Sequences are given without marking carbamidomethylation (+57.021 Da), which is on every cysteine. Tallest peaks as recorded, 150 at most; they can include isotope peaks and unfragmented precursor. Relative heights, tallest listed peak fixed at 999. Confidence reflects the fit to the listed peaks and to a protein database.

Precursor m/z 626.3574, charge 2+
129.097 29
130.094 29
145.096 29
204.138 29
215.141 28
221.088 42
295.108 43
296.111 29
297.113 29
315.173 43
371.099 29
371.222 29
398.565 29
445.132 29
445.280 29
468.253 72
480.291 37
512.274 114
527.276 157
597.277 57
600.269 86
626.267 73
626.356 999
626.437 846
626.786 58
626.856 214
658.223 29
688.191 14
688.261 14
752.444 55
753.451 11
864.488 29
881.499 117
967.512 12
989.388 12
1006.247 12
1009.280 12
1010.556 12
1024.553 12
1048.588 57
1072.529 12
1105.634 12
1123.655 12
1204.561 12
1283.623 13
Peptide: LEKEVAHIQGK, 90%
PTMs: none | Chemical formula: C55H94N16O17 | Share of listed intensity explained: 11% | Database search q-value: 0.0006 | Observed mass: 1250.700 Da | Stretches of unproven order: L1-K3, V5-H7, I8-Q9, G10-K11
Marked peaks: y8 881.499; b9 1048.588; y7 752.444; y3-NH3 315.173; y2 204.138; b3 371.222; y4 445.280; a2 215.141; y7 isotope 753.451

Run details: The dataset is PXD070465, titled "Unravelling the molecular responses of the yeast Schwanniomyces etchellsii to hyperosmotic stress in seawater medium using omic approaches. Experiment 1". Recorded for this sample: organism: Schwanniomyces etchellsii; strain: CECT 11406; material: yeast cells. Digestion of the proteins employed trypsin. Data were collected on TripleTOF 6600+.